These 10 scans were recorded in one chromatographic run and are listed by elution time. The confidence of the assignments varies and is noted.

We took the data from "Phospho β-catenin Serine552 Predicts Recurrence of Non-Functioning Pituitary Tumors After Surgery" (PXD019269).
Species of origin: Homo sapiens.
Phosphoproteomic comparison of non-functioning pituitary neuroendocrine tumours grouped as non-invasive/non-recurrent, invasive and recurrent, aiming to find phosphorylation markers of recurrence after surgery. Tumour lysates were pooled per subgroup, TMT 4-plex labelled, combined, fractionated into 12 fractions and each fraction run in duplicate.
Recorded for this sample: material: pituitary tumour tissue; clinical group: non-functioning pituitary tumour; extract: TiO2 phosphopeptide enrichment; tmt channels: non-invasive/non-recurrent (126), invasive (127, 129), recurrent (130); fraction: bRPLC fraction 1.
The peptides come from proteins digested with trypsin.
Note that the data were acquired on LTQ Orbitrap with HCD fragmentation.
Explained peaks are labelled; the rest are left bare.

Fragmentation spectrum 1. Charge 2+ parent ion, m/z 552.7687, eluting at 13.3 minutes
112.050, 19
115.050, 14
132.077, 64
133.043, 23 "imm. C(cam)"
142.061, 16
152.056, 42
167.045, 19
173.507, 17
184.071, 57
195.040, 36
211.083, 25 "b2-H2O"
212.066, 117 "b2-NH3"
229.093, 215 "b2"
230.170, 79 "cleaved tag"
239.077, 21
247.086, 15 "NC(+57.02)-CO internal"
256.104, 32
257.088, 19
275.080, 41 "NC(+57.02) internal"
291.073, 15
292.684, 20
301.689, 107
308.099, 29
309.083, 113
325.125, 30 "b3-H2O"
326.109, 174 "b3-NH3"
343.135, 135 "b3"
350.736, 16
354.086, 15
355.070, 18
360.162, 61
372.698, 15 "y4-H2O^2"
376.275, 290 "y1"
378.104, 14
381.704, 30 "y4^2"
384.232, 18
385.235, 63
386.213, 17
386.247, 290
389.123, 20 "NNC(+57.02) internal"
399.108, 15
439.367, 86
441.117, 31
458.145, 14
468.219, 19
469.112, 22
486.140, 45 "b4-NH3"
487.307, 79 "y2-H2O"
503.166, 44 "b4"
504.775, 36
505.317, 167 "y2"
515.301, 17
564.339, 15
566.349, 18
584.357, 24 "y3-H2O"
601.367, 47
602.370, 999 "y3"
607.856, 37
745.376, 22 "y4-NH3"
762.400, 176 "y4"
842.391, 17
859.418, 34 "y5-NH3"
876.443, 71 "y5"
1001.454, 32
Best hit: NNNC(+57.02)PEK(+229.16)
Posterior probability: 0.99
Also possible: none
Molecular formula: C41[13C]4H74N13[15N]O16S; Calculated monoisotopic mass: 1103.5232 Da; Species: Homo sapiens; Precursor neutral mass: 1103.523 Da

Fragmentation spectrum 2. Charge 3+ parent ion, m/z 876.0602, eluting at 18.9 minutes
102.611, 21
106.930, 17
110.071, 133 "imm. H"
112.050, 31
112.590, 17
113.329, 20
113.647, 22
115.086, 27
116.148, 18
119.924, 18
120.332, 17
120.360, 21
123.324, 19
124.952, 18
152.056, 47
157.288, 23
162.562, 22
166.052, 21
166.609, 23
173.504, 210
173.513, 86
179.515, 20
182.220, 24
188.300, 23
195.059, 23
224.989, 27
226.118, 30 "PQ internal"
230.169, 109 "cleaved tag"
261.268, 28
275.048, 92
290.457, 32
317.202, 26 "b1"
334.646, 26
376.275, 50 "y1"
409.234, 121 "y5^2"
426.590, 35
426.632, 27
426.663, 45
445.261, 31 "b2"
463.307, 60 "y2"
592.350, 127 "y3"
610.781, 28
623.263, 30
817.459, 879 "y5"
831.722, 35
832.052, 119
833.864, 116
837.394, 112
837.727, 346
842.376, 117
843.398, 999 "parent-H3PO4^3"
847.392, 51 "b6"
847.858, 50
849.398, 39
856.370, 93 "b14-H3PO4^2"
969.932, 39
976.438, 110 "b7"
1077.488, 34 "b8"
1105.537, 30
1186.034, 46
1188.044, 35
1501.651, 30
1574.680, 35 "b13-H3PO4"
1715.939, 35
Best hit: (+229.16)-SQESGEETGS(+79.97)QENHPQESK(+229.16)
Posterior probability: 0.95
Also possible: none
Molecular formula: C97[13C]8H167N28[15N]2O46P; Calculated monoisotopic mass: 2625.1597 Da; Species: Homo sapiens; Precursor neutral mass: 2625.159 Da; Peptide ends: one end was not made by the enzyme

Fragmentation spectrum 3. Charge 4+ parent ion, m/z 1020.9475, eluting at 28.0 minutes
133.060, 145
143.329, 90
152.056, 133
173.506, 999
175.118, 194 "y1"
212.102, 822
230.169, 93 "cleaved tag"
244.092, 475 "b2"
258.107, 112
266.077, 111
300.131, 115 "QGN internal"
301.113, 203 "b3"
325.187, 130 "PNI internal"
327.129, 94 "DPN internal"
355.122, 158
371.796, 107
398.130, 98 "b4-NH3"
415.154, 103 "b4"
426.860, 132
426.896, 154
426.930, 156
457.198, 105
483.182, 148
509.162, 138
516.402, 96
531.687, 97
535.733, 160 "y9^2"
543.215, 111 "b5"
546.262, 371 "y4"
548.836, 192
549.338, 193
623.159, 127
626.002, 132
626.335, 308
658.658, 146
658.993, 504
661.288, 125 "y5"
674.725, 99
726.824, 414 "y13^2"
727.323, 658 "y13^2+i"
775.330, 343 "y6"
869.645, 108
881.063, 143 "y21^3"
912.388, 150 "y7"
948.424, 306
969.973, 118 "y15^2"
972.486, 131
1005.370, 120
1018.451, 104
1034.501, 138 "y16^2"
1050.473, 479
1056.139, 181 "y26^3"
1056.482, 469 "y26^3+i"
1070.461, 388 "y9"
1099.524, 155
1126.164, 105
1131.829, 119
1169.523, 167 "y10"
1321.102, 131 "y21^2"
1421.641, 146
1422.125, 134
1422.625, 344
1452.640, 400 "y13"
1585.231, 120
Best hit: DQGNQEQDPNISNGEEEEEK(+229.16)EPGEVGTHNDNQER
Posterior probability: 0.99
Also possible: none
Molecular formula: C159[13C]4H251N50[15N]O72; Calculated monoisotopic mass: 4079.7652 Da; Species: Homo sapiens; Precursor neutral mass: 4079.761 Da

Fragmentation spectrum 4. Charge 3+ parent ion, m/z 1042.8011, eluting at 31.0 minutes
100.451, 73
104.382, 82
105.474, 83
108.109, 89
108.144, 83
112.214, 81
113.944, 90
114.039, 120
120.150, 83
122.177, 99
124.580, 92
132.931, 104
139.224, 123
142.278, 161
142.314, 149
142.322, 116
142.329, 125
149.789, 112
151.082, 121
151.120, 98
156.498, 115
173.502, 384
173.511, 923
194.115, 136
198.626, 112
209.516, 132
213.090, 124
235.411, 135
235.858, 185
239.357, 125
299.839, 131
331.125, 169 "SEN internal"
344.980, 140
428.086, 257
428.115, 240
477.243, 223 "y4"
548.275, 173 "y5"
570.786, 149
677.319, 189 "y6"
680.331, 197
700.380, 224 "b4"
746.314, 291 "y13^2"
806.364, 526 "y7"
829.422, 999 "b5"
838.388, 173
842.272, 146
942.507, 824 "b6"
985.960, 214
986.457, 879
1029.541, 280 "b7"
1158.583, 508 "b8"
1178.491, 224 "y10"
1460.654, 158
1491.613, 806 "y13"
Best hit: (+229.16)-VNQEELSENSSSTPSEEQDEEASQSR as its M+1 isotope
Posterior probability: 0.90
Also possible: none
Molecular formula: C120[13C]4H198N35[15N]O58; Calculated monoisotopic mass: 3124.3755 Da; Species: Homo sapiens; Precursor neutral mass: 3125.381 Da (M+1 peak)

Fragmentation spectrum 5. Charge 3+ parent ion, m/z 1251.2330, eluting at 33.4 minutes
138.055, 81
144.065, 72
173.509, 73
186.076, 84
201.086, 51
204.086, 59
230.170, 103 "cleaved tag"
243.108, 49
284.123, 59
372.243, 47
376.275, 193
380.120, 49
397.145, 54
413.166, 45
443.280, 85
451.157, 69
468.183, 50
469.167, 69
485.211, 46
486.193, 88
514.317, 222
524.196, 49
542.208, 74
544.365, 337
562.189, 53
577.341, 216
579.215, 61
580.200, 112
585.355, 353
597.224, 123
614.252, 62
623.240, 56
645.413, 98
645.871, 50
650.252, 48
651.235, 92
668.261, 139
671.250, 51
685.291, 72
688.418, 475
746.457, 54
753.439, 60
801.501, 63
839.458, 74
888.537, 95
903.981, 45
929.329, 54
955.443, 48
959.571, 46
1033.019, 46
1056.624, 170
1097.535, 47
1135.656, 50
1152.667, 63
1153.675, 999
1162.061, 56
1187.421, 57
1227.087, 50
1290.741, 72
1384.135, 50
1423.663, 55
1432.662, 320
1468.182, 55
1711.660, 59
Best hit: (+229.16)-GQRAC(+57.02)AC(+57.02)AHGMLAEDGASC(+57.02)REYAGYLLYSER
Posterior probability: 0.25
Also possible: (+229.16)-EVIFLGPAPAC(+57.02)PEAWGS(+79.97)PEPGPAESSADMDGSGR as its M+1 isotope [0.10]; (+229.16)-EVIFLGPAPAC(+57.02)PEAWGSPEPGPAES(+79.97)SADMDGSGR as its M+1 isotope [0.10]; (+229.16)-EVIFLGPAPAC(+57.02)PEAWGSPEPGPAESS(+79.97)ADMDGSGR as its M+1 isotope [0.05]; another sequence or form [0.50]
Precursor neutral mass: 3750.677 Da

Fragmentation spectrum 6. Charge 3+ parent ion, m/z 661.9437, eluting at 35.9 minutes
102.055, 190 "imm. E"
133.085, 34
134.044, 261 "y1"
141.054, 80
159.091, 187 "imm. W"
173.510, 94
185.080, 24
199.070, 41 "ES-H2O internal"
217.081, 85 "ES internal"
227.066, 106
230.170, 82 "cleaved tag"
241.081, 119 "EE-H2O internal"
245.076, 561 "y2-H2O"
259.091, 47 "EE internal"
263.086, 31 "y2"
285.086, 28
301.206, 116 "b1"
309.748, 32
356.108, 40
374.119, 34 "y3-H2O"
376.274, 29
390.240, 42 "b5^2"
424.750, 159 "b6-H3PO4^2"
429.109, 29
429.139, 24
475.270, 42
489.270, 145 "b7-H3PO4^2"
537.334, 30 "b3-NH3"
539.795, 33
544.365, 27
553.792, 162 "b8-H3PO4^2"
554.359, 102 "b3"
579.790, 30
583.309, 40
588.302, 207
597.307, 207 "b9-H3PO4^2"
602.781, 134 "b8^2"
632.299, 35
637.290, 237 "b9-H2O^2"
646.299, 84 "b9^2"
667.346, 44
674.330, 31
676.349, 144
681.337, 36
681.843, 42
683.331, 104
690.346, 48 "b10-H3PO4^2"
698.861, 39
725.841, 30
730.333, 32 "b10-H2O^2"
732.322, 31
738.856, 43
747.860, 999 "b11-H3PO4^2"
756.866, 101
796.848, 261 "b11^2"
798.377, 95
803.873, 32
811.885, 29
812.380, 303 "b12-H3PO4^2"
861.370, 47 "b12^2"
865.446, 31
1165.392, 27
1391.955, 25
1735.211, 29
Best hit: (+229.16)-APRPQS(+79.97)EESWDEED
Posterior probability: 0.99
Also possible: none
Molecular formula: C77[13C]4H120N20[15N]O35P; Calculated monoisotopic mass: 1982.8098 Da; Species: Homo sapiens; Precursor neutral mass: 1982.809 Da; Peptide ends: one end was not made by the enzyme

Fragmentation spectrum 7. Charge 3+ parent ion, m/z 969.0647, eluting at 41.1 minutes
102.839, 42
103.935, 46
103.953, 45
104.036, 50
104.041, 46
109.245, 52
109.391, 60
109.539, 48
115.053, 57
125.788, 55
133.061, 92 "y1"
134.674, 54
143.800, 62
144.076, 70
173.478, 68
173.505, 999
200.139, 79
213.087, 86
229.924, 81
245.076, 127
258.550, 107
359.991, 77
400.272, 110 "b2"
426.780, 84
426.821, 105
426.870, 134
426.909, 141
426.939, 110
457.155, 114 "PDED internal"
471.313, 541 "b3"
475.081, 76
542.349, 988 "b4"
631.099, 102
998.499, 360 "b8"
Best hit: (+229.16)-VAAAPDEDLDGDDEDDAEDENNIDN
Posterior probability: 0.60
Also possible: another sequence or form [0.40]
Precursor neutral mass: 2904.172 Da

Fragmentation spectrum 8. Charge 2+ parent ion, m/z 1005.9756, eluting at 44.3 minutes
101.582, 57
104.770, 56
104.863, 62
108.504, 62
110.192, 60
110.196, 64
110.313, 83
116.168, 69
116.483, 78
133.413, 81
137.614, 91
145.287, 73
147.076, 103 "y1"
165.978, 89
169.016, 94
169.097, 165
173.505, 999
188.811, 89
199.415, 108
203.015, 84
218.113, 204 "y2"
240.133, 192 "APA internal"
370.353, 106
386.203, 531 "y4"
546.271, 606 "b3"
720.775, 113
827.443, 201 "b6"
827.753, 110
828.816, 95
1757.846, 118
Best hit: (+229.16)-NSDPALGLDDDPDAPAAQ
Posterior probability: 0.90
Also possible: none
Molecular formula: C81[13C]4H132N21[15N]O34; Calculated monoisotopic mass: 2009.9381 Da; Species: Homo sapiens; Precursor neutral mass: 2009.937 Da; Peptide ends: one end was not made by the enzyme

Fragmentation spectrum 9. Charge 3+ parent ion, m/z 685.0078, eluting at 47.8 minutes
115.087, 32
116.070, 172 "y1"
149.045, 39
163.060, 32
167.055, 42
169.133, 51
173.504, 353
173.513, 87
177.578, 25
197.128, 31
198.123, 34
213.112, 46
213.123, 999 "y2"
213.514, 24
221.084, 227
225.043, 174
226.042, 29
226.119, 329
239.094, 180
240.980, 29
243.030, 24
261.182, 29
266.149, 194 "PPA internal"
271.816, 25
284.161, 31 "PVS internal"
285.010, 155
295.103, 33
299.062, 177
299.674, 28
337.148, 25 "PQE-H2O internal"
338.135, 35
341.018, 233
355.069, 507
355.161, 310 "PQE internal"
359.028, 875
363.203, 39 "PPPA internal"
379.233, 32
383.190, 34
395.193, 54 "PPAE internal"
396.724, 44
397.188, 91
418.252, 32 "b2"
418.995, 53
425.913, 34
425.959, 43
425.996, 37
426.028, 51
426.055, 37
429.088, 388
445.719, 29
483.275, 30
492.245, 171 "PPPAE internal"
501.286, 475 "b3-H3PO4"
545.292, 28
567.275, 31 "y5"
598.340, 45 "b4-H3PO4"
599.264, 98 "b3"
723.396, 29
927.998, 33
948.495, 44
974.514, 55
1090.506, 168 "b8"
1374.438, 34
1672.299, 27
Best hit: (+229.16)-STT(+79.97)PPPAEPVSLPQEPP
Posterior probability: 0.90
Also possible: none
Molecular formula: C86[13C]4H143N19[15N]O32P; Calculated monoisotopic mass: 2052.0019 Da; Species: Homo sapiens; Precursor neutral mass: 2052.002 Da; Peptide ends: one end was not made by the enzyme

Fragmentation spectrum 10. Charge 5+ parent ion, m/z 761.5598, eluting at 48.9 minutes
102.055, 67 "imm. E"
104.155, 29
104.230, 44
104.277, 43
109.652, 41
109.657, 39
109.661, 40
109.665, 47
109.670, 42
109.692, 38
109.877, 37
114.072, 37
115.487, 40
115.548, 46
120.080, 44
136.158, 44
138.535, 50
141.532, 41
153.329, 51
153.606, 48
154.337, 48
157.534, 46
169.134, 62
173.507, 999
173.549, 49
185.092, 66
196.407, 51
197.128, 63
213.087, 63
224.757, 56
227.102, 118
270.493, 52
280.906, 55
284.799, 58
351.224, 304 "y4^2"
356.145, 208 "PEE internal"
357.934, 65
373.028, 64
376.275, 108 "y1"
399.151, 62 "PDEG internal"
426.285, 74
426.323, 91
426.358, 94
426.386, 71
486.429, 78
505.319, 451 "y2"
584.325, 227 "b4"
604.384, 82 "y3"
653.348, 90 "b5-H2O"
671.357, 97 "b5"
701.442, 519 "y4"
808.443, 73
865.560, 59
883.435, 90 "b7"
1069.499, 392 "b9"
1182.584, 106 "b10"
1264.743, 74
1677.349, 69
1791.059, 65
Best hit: (+229.16)-GPAESPDEGITTTEGEGEC(+57.02)EQTPEELEPVEK(+229.16) as its M+1 isotope
Posterior probability: 0.90
Also possible: none
Molecular formula: C153[13C]8H254N36[15N]2O65S; Calculated monoisotopic mass: 3801.7668 Da; Species: Homo sapiens; Precursor neutral mass: 3802.763 Da (M+1 peak)